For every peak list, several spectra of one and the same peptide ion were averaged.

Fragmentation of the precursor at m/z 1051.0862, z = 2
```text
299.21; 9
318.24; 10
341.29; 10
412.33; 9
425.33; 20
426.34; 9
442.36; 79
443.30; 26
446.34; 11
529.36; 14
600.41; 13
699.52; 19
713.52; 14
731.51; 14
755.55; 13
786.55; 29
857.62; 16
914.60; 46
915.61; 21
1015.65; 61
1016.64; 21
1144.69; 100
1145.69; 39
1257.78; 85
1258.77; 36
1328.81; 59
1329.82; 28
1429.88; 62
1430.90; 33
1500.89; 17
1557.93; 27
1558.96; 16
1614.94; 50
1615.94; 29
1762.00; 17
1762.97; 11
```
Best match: LILFGGATAIETGASSGLPGIR (0.99)
Mods: none
Chemical formula: C94H157N25O29
Theoretical neutral mass: 2100.1579 Da
Share of listed intensity explained: 89%
Bonds covered: 14 of 21
Interpreted peaks: 425.33 [y4-NH3], 442.36 [y4], 443.30 [y4 isotope], 699.52 [y7], 755.55 [b8-H2O], 786.55 [y8], 857.62 [y9], 914.60 [y10], 915.61 [y10 isotope], 1015.65 [y11], 1016.64 [y11 isotope], 1144.69 [y12], 1145.69 [y12 isotope], 1257.78 [y13], 1258.77 [y13 isotope], 1328.81 [y14], 1329.82 [y14 isotope], 1429.88 [y15], 1430.90 [y15 isotope], 1500.89 [y16], 1557.93 [y17], 1558.96 [y17 isotope], 1614.94 [y18], 1615.94 [y18 isotope], 1762.00 [y19], 1762.97 [y19 isotope]

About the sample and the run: Sample from Zea mays. Fragmentation technique: HCD. Low-resolution MS/MS; allow 0.5 m/z on fragment masses.